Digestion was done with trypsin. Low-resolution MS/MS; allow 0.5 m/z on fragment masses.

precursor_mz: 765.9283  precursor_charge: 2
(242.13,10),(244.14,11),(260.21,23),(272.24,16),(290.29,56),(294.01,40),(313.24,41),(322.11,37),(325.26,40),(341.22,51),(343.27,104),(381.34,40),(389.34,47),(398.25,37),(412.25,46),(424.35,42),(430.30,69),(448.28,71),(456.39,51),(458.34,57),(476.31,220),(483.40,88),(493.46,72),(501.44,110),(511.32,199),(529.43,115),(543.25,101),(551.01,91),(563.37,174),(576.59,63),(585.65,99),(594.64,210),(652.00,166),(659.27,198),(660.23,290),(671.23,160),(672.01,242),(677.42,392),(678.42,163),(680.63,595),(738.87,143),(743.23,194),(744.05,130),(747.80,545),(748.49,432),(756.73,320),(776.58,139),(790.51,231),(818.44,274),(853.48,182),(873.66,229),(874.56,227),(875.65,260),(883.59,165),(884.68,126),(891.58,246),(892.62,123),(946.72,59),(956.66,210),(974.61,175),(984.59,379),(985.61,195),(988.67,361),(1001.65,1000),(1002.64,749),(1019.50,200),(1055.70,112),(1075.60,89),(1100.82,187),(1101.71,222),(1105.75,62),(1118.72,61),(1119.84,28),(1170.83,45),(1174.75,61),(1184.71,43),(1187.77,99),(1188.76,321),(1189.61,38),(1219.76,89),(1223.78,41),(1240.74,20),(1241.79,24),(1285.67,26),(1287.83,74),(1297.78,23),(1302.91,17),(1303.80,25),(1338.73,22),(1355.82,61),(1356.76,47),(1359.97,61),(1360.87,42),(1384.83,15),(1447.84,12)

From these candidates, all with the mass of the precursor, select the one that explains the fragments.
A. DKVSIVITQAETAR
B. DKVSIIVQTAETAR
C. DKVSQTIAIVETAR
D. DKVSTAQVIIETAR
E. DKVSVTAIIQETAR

Answer: B

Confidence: 0.99
Peak annotations: y4 476.31, y7 +QTA 776.58, y8 +V 875.65, y9 +I 988.67, y10 +I 1101.71, y11 +S 1188.76, y12 +V 1287.83, b2 +DK 244.14, b3 +V 343.27, b4 +S 430.30, b5 +I 543.25, b8 +IVQ 883.59, b9 +T 984.59, b10 +A 1055.70, b11 +E 1184.71, b12 +T 1285.67, y4-H2O 458.34, y5-H2O 529.43, y11-H2O 1170.83, b3-H2O 325.26, b4-H2O 412.25, b13-H2O 1338.73, a9 956.66, precursor-H2O(2+) 756.73, b9 isotope 985.61, y11 isotope 1189.61